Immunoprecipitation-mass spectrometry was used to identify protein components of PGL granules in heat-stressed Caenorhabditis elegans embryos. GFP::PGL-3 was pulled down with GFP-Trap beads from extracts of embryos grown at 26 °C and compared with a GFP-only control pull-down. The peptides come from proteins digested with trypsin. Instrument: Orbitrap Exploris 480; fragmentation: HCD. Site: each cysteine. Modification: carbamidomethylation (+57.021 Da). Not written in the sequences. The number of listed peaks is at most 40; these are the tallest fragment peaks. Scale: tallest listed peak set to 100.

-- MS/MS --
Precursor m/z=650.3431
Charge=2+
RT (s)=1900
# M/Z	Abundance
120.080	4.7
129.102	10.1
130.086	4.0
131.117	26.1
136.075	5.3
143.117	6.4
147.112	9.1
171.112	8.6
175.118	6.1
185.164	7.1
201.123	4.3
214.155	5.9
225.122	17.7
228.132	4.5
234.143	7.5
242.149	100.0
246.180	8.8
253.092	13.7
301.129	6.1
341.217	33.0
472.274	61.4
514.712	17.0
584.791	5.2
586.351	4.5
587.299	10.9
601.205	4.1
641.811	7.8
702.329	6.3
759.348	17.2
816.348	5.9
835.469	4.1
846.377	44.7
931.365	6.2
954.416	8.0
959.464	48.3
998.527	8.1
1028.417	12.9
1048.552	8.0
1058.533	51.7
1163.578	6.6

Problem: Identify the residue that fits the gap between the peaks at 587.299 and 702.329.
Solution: Here the gap is 115.030, a match for aspartate (D) with its residue mass of 115.027.

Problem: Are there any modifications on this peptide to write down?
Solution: No.

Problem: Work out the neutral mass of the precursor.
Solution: First m/z − 1.00728, then × 2: 1298.672 Da.

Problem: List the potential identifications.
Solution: LQVLSGDDPEVK
Match probability: 0.99

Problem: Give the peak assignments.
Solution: 147.112 (y(1)); 246.180 (y(2)); 472.274 (y(4)); 587.299 (y(5)); 702.329 (y(6)); 759.348 (y(7)); 846.377 (y(8)); 959.464 (y(9)); 1058.533 (y(10)); 242.149 (b(2)); 341.217 (b(3)); 129.102 (y(1)-H2O); 130.086 (y(1)-NH3); 584.791 (y(11)-H2O++); 225.122 (b(2)-NH3); 214.155 (a(2)); 201.123 (int LS); 228.132 (int QV)